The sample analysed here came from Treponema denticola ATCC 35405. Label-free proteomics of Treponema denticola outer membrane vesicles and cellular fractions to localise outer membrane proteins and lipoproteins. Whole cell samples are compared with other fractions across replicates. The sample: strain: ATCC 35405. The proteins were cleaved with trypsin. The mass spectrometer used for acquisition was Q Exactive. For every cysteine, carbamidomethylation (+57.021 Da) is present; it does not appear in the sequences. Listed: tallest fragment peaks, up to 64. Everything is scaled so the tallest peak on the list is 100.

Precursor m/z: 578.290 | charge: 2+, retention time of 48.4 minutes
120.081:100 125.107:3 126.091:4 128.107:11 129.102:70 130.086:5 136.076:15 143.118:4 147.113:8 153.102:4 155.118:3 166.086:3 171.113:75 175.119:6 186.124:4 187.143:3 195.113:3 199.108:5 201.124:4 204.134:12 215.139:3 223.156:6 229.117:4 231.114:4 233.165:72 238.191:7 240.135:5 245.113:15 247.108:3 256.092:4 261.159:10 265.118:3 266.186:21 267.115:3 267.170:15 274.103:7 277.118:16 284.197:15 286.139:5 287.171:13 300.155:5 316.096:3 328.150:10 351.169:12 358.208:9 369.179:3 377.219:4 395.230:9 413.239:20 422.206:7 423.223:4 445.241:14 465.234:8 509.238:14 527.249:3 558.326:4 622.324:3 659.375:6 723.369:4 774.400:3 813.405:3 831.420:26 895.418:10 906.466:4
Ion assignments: 147.11 is y1; 204.13 is y2; 351.17 is y3; 422.21 is y4; 509.24 is y5; 622.32 is y6; 723.37 is y7; 895.42 is y9; 261.16 is b2; 129.10 is y1-H2O; 130.09 is y1-NH3; 186.12 is y2-H2O; 287.17 is y3-CH4SO; 358.21 is y4-CH4SO; 445.24 is y5-CH4SO; 558.33 is y6-CH4SO; 659.38 is y7-CH4SO; 774.40 is y8-CH4SO; 831.42 is y9-CH4SO; 233.17 is a2; 256.09 is int. GDT-H2O; 274.10 is int. GDT; 286.14 is int. IGD; 120.08 is imm(F)
Candidate: FIGDTLSAM[Oxidation]GK
Confidence: secure, 99%
Other possibilities: none in contention
Modifications: oxidation on M9 | Formula: C50H82N12O17S | Cleavages seen: 8 of 10 | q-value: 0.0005 | From protein: Chemotaxis protein CheW (cheW-1, F7IUZ1) | Protein positions: 205-215 | Neutral mass: 1154.565 Da | Order taken from the database: F1-I2, G3-D4